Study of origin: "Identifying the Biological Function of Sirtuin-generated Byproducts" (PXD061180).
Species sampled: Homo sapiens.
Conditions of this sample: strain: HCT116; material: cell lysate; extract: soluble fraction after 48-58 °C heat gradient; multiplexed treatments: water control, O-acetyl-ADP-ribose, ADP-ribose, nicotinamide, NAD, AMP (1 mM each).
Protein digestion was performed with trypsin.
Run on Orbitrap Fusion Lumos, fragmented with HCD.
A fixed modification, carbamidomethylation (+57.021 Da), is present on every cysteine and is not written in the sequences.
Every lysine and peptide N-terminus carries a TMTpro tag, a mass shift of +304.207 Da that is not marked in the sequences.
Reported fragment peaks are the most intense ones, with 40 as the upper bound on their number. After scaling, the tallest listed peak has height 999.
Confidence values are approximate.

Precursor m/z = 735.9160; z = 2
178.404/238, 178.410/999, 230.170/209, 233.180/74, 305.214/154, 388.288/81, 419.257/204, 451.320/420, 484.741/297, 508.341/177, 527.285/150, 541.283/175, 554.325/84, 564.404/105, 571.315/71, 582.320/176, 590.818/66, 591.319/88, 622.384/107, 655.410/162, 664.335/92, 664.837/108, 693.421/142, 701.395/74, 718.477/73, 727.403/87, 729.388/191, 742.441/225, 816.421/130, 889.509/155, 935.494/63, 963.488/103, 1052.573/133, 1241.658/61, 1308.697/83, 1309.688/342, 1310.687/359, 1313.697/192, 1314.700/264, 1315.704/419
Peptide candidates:
#1 NYFSFGK | 99%
Elemental formula: C58[13C]14H105N11[15N]4O17
Monoisotopic mass: 1469.8164 Da
Cleavages seen: 6 of 6
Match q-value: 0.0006
Precursor neutral mass: 1469.817 Da
Residues whose order the peaks leave open: none
Annotated peaks:
451.320	y1
742.441	y4
419.257	b1
729.388	b3
508.341	y2
582.320	b2
655.410	y3
889.509	y5
305.214	whole tag
1052.573	y6
816.421	b4
963.488	b5
727.403	precursor-NH3++
554.325	a2
701.395	a3
935.494	a5